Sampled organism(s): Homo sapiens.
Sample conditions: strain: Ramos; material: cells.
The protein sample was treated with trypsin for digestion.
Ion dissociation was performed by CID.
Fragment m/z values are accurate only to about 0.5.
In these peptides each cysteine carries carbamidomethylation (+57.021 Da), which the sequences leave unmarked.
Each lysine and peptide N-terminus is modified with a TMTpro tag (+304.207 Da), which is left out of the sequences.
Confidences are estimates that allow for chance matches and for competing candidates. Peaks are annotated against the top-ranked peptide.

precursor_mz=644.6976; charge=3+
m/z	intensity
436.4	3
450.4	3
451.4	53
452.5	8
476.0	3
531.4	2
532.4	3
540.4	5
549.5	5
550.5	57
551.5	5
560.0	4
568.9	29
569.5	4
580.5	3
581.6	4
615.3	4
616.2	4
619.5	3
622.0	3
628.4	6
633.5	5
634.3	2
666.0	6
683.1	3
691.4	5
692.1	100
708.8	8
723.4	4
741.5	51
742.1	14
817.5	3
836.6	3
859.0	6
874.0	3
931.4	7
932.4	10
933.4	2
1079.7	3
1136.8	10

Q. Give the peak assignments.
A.
m/z 436.4: b1
m/z 451.4: y1
m/z 452.5: y1 isotope
m/z 476.0: b7(2+)
m/z 549.5: b2
m/z 550.5: y2
m/z 551.5: y2 isotope
m/z 568.9: b9(2+)
m/z 692.1: b11(2+)
m/z 741.5: b12(2+)
m/z 932.4: b7-H2O
m/z 933.4: b7-H2O isotope
m/z 1136.8: b9

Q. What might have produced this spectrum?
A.
1. MLGTEGGEGFVVK, high, 99%